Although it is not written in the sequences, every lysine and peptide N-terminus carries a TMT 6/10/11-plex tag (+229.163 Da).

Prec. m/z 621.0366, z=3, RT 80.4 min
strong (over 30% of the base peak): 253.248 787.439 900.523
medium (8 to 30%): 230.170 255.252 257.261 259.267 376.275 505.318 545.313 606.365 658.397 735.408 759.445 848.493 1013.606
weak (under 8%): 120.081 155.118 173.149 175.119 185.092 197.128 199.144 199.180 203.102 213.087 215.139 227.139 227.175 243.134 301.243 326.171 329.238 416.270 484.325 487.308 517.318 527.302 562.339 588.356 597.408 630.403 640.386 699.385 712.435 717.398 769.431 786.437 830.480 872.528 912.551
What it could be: {"VSELELLLETEK": "99%"}
Molecular formula: C78[13C]8H147N15[15N]2O27; Calculated mass: 1860.0861 Da; Bond coverage: 11 of 11; Source protein: Uncharacterized protein (KIW84_074098, A0A9D4VSV0); Species: Pisum sativum; Order not shown by the fragments: none
Explained peaks: b5 (787.439), b6 (900.523), b3 (545.313), b4 (658.397), y1 (376.275), y3 (606.365), intact tag (230.170), y2 (505.318), y4 (735.408), a5 (759.445), b7 (1013.606), y5 (848.493), y4-H2O (717.398), b1 (329.238), a6 (872.528), a3 (517.318), int(EL-CO) (215.139), a4 (630.403), b2 (416.270), int(EL) (243.134), int(LL-CO) (199.180), y2-H2O (487.308), a1 (301.243), y5-H2O (830.480), int(LL) (227.175), y3-H2O (588.356), b3-H2O (527.302), b5-H2O (769.431), b4-H2O (640.386)

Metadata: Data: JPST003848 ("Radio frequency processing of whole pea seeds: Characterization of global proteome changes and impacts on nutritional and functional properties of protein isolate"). Taxon: Lathyrus oleraceus subsp. oleraceus. Experimental condition: material: seed protein isolate. The peptides come from proteins digested with trypsin. Instrument | Q Exactive.